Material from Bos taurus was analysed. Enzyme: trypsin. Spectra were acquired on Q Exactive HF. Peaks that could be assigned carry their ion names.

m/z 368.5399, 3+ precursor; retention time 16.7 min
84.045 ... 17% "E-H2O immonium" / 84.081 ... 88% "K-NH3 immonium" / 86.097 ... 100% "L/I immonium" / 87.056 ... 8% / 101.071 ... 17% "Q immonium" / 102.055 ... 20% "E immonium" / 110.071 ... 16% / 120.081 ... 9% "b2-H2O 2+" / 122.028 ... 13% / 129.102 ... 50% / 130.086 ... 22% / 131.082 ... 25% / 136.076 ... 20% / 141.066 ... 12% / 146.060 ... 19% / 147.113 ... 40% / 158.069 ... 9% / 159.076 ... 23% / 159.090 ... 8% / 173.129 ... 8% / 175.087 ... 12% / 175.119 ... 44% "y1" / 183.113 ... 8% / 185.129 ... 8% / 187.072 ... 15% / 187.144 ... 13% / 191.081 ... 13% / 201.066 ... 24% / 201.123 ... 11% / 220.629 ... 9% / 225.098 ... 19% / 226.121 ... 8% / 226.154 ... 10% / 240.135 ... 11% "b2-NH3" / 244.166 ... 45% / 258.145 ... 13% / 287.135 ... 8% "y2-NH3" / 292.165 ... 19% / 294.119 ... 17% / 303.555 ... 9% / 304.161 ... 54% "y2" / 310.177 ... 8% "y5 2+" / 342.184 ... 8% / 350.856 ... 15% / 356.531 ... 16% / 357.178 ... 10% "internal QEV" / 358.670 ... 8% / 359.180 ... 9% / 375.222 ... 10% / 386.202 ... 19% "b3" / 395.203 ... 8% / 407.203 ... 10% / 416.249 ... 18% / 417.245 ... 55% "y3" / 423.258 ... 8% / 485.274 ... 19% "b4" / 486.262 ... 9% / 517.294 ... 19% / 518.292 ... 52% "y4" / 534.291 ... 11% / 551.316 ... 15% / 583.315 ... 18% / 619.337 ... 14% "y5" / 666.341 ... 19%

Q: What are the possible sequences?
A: KQEVTTIER (0.99)

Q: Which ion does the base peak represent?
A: Ion L/I immonium is the peak at m/z 86.097: the immonium ion of leucine or isoleucine.

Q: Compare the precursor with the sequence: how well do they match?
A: Taking 368.5400 as the calculated m/z, the error equals -0.3 ppm.

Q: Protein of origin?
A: Protein FAM114A2 (FAM114A1, Q2T9N1), residues 411 to 419 (not unique: other genes encoding it, 1).

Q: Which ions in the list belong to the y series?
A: y1, y2, y3, y4 and y5.